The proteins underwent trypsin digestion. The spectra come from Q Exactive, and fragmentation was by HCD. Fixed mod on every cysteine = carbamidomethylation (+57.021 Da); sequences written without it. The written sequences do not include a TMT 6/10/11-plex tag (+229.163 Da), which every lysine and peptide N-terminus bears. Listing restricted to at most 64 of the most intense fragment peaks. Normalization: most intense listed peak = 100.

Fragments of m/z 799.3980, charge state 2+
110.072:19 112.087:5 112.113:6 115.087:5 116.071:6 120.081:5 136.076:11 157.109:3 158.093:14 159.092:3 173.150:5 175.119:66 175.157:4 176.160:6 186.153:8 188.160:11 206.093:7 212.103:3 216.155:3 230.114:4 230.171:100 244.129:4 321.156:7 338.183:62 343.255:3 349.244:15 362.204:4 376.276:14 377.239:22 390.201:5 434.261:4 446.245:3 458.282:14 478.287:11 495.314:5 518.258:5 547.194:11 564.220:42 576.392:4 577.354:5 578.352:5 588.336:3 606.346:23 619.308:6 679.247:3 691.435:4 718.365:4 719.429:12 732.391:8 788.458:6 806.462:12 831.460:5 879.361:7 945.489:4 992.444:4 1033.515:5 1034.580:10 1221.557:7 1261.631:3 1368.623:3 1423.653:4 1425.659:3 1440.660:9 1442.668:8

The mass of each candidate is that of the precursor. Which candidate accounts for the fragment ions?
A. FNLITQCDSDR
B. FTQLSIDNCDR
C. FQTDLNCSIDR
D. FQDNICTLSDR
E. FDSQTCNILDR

Choice B, FTQLSIDNCDR. b and y ions that find a matching peak: 4 for A, 12 for B, 6 for C, 4 for D and 4 for E.

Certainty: 99%
Annotation: y1 (175.119); y4 (564.220); y5 (679.247); y7 (879.361); y8 (992.444); y10 (1221.557); b1 (377.239); b2 (478.287); b3 (606.346); b4 (719.429); b5 (806.462); b7 (1034.580); y1-H2O (157.109); y1-NH3 (158.093); y4-NH3 (547.194); b3-H2O (588.336); b5-H2O (788.458); a1 (349.244); a3 (578.352); a4 (691.435); TQ-H2O internal (212.103); TQ internal (230.114); imm R-NH3 (112.087); imm F (120.081); tag ion (230.171)